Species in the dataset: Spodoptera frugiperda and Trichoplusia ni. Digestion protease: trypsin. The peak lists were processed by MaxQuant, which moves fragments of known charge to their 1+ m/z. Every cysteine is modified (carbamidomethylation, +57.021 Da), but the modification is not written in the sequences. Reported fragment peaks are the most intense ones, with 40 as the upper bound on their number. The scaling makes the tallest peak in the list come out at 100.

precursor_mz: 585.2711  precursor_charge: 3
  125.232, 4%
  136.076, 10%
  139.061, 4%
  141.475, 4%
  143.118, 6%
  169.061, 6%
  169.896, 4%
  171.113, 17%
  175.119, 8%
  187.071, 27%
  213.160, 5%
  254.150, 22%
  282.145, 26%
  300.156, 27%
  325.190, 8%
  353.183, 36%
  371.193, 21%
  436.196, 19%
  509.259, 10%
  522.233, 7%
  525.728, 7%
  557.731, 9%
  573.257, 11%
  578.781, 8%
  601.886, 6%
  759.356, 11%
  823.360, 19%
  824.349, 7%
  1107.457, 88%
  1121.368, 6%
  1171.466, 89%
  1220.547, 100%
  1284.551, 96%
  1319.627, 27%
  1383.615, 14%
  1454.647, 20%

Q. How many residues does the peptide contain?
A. The peptide is 16 residues long.

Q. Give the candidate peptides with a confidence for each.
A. EGIAVLGSGM[Oxidation]SYHNM[Oxidation]R - firm

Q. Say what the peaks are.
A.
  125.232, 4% ?
  136.076, 10% Y immonium
  139.061, 4% ?
  141.475, 4% ?
  143.118, 6% internal GI-CO
  169.061, 6% b2-H2O
  169.896, 4% ?
  171.113, 17% internal GI
  175.119, 8% y1
  187.071, 27% b2
  213.160, 5% internal VL
  254.150, 22% ?
  282.145, 26% b3-H2O
  300.156, 27% b3
  325.190, 8% ?
  353.183, 36% b4-H2O
  371.193, 21% b4
  436.196, 19% y3
  509.259, 10% y4-CH4SO
  522.233, 7% ?
  525.728, 7% y9-CH4SO++
  557.731, 9% y9++
  573.257, 11% y4
  578.781, 8% ?
  601.886, 6% ?
  759.356, 11% y6-CH4SO
  823.360, 19% y6
  824.349, 7% ?
  1107.457, 88% ?
  1121.368, 6% ?
  1171.466, 89% y10
  1220.547, 100% y11-CH4SO
  1284.551, 96% y11
  1319.627, 27% y12-CH4SO
  1383.615, 14% y12
  1454.647, 20% y13

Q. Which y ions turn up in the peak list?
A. y1, y3, y4, y6, y9, y10, y11, y12 and y13.

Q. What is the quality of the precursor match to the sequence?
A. m/z (calc) = 585.2714; error = -0.5 ppm.